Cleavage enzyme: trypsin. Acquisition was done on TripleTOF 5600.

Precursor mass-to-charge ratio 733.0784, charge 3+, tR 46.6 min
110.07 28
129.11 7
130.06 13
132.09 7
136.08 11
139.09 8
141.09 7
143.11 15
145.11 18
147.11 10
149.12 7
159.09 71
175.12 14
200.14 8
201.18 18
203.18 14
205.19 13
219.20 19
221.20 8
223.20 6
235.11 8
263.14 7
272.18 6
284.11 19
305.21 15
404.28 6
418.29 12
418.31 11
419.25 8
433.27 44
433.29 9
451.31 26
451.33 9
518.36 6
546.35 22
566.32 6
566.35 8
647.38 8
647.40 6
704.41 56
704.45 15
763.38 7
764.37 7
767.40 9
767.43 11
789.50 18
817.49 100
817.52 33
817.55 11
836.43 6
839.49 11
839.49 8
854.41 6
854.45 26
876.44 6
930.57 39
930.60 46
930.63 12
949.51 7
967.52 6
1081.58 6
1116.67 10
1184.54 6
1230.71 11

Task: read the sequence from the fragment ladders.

The precursor is at m/z 733.0784, its charge is 3+, and its neutral mass is 2196.213 Da.

y ladder as read from the C-terminus, with water plus a proton (19.018) as the base:
y1 451.31: +432.29 = K(+304.21)
y2 566.35: +115.04 = D
y4 767.43: +201.08 = tentatively N + S, order unknown
y5 854.45: +87.02 = S
y7 1081.58: +227.13 = tentatively A + R, or L/I + N, or Q + V, order unknown
What remains between the final y ion and the whole peptide (MH+)? 1115.64 = unidentified residues

b ladder from the N-terminus, baseline proton = 1.007:
b1 433.27: +432.26 = Q with the terminal +304.21
b2 546.35: +113.08 = L/I
b3 647.40: +101.05 = T
b4 704.41: +57.01 = G
b(n) 930.60: +226.19 = unidentified residues
b(n) 1116.67: +186.07 = W
b(n) 1230.71: +114.04 = N

b 1230.71 plus y 854.45 differs from the neutral mass plus two protons by 113.07 = L/I

Reading, N- to C-terminus: (+304.21)-QLTG{226.19}WNLS{201.08}DK(+304.21) (unresolved stretches are given as masses). Mass does not tell L from I, so L stands for either.

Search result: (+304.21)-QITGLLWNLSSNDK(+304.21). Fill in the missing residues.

226.19 Da is LL, whose residues add up to 226.168.
201.08 Da is SN, whose residues add up to 201.075.
Peptide mass: 2196.236 Da (calculated).

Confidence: 99%
Fragment assignments:
- 451.31: y1 +K(+304.21)
- 566.35: y2 +D
- 767.43: y4 +SN
- 854.45: y5 +S
- 1081.58: y7 +NL
- 433.27: b1 +(+304.21)-Q
- 546.35: b2 +I
- 647.40: b3 +T
- 704.41: b4 +G
- 817.52: b5 +L
- 930.60: b6 +L
- 1116.67: b7 +W
- 1230.71: b8 +N
- 836.43: y5-H2O
- 767.40: y11-NH3++
- 518.36: a2
- 159.09: Imm-W
- 305.21: tag ion